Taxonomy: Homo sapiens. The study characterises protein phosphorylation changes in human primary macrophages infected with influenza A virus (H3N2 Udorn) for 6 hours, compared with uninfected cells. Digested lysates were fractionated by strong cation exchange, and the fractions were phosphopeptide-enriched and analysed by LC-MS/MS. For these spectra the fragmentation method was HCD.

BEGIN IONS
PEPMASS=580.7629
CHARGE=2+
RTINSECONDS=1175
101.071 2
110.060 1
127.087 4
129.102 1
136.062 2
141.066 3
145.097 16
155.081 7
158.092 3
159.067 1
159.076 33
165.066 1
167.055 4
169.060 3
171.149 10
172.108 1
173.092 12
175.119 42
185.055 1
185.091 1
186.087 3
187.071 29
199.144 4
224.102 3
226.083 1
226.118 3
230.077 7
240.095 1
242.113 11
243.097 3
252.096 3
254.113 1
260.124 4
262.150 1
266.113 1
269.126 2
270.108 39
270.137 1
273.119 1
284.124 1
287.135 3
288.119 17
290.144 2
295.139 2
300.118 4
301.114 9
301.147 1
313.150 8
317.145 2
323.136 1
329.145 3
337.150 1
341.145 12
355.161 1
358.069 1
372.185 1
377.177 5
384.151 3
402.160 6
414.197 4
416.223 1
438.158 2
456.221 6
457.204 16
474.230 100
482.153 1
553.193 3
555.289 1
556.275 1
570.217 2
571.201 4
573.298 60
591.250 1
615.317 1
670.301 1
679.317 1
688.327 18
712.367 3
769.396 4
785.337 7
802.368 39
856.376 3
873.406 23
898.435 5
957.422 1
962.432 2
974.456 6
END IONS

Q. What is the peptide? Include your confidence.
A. DATANDVPSDR - almost certain

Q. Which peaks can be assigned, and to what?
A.
175.119	y1
290.144	y2
377.177	y3
474.230	y4
573.298	y5
688.327	y6
802.368	y7
873.406	y8
974.456	y9
187.071	b2
288.119	b3
158.092	y1-17
273.119	y2-17
456.221	y4-18
457.204	y4-17
555.289	y5-18
556.275	y5-17
785.337	y7-17
856.376	y8-17
957.422	y9-17
169.060	b2-18
270.108	b3-18
341.145	b4-18
570.217	b6-18
571.201	b6-17
159.076	a2
260.124	a3
145.097	int(AT-28)
155.081	int(AT-18)
173.092	int(AT)
185.091	int(PS)
186.087	int(AN)
230.077	int(ND)
269.126	int(TAN-18)
287.135	int(TAN)
300.118	int(PSD)
301.114	int(AND)
329.145	int(NDV)
402.160	int(TAND)

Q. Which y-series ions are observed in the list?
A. y1, y2, y3, y4, y5, y6, y7, y8 and y9.

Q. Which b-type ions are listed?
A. b2 and b3.

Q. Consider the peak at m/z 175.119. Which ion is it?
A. The ion y1 accounts for m/z 175.119: the last residue (R), charge 1+.